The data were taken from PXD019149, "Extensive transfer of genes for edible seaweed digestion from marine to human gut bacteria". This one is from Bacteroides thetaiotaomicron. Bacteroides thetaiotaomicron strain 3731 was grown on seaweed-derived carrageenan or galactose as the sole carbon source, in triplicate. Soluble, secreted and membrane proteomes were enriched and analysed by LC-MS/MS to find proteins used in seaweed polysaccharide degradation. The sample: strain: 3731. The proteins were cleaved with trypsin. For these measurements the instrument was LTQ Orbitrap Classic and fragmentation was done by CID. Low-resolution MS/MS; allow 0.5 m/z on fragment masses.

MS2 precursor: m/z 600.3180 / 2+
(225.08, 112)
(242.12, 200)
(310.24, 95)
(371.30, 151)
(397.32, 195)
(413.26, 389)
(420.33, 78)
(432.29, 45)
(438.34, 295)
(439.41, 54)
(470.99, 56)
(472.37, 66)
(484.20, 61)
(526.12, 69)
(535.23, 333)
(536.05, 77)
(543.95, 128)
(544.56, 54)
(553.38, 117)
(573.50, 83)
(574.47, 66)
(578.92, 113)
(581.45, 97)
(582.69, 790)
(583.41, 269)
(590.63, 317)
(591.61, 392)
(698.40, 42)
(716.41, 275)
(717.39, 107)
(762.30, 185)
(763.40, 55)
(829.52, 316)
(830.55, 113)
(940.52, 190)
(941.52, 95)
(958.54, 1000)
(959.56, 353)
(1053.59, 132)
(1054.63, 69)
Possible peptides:
#1 LQELYDKYK (99%)
PTMs: none | Elemental formula: C56H86N12O17 | Calculated monoisotopic mass: 1198.6234 Da | Precursor error: -1.6 ppm | Intensity explained: 60% | Residues the ladder does not order: none
Peaks accounted for: [(310.24, "y2 +YK"), (438.34, "y3 +K"), (553.38, "y4 +D"), (716.41, "y5 +Y"), (829.52, "y6 +L"), (958.54, "y7 +E"), (543.95, "y8^2+ +Q"), (242.12, "b2 +LQ"), (371.30, "b3 +E"), (484.20, "b4 +L"), (762.30, "b6 +YD"), (1053.59, "b8 +KY"), (420.33, "y3-H2O"), (698.40, "y5-H2O"), (940.52, "y7-H2O"), (470.99, "y7-H2O^2+"), (225.08, "b2-NH3"), (591.61, "p-H2O^2+"), (439.41, "y3 isotope"), (717.39, "y5 isotope"), (763.40, "b6 isotope"), (830.55, "y6 isotope"), (959.56, "y7 isotope"), (1054.63, "b8 isotope")]